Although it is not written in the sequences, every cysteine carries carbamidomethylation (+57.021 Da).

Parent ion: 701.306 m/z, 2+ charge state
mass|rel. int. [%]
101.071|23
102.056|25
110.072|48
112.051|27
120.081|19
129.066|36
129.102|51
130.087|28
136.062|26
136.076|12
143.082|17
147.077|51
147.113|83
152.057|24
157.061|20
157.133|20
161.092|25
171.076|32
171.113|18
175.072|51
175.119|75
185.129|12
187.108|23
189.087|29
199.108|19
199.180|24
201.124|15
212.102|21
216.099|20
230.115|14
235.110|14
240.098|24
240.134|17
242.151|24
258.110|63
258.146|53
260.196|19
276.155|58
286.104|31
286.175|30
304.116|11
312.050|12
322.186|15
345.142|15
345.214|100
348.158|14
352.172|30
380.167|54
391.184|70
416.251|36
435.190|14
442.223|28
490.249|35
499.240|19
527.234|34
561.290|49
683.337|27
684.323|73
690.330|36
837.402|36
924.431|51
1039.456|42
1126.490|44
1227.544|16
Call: SSTSDSFEAVDEK
How sure: 0.99
Mods: none
Calculated monoisotopic mass: 1400.5943 Da
Bonds covered: 11 of 12
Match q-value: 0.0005
Stretches of unproven order: none
Ion assignments:
102.056: imm(E)
120.081: imm(F)
129.102: y1-H2O+
130.087: y1-NH3+
147.077: a2+
147.113: y1+
157.061: b2-H2O+
175.072: b2+
258.110: b3-H2O+
258.146: y2-H2O+
276.155: y2+
286.104: int TSD-H2O
304.116: int TSD
345.142: b4-H2O+
348.158: int FEA
391.184: y3+
435.190: int SFEA
490.249: y4+
561.290: y5+
690.330: y6+
837.402: y7+
924.431: y8+
1039.456: y9+
1126.490: y10+
1227.544: y11+

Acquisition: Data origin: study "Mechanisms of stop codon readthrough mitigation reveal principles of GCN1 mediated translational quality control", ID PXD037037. Species in the dataset: Caenorhabditis elegans and Homo sapiens. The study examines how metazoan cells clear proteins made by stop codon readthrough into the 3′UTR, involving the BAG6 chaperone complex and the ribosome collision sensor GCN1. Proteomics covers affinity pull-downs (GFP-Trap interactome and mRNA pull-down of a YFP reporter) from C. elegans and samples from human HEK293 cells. The digest was prepared with trypsin. The mass spectrometer used was Q Exactive HF, with HCD as the fragmentation method.